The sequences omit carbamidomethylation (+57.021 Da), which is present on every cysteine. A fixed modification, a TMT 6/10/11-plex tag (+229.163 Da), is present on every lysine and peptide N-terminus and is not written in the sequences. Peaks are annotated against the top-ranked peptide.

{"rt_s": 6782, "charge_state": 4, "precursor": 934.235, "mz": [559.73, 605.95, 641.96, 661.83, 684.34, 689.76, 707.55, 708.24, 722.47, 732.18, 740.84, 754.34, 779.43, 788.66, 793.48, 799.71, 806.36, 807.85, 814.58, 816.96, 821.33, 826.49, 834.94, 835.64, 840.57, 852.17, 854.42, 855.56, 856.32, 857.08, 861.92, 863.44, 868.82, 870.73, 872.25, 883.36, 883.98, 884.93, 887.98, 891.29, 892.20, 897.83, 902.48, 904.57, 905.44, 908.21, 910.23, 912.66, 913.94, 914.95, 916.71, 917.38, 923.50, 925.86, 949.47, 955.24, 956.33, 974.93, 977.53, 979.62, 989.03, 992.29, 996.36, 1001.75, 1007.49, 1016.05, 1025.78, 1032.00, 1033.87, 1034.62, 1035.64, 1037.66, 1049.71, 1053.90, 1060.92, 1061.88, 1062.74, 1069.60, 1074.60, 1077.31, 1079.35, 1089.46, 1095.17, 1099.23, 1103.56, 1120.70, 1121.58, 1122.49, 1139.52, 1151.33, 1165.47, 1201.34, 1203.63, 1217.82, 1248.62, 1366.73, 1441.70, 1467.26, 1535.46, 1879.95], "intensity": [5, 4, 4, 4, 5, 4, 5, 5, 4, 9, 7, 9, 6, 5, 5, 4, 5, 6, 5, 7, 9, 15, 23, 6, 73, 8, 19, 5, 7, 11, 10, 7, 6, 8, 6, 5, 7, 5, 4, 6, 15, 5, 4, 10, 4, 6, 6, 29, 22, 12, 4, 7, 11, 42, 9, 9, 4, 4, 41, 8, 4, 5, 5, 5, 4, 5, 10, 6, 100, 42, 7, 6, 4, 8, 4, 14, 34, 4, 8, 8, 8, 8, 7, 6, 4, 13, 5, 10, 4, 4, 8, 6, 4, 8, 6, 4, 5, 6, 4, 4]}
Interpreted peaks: y5+ at 854.42, y14++ at 834.94, b4+ at 916.71, b12++ at 912.66, b14++ at 1033.87, b15++ or y18-NH3++ at 1061.88, y5+ isotope at 855.56
Interpretation: KISENSYSLDDLEIGPGQLSSSTFDSEK (99%)
Calculated monoisotopic mass: 3732.9190 Da
Explained intensity: 19%
Bond coverage: 4 of 27
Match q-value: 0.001
Source protein: LIM domain and actin-binding protein 1 (LIMA1, Q9UHB6)
Organism: Homo sapiens
Observed mass: 3732.911 Da
Residues whose order the peaks leave open: K1-E4, N5-L12, E13-I14, G15-T23, F24-K28

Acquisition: In terms of species, the sample is from Homo sapiens. Sample conditions: fraction: 5. The protein sample was treated with trypsin for digestion. MS instrument: Orbitrap Fusion Lumos | fragmentation: CID. Low-resolution MS/MS; allow 0.5 m/z on fragment masses.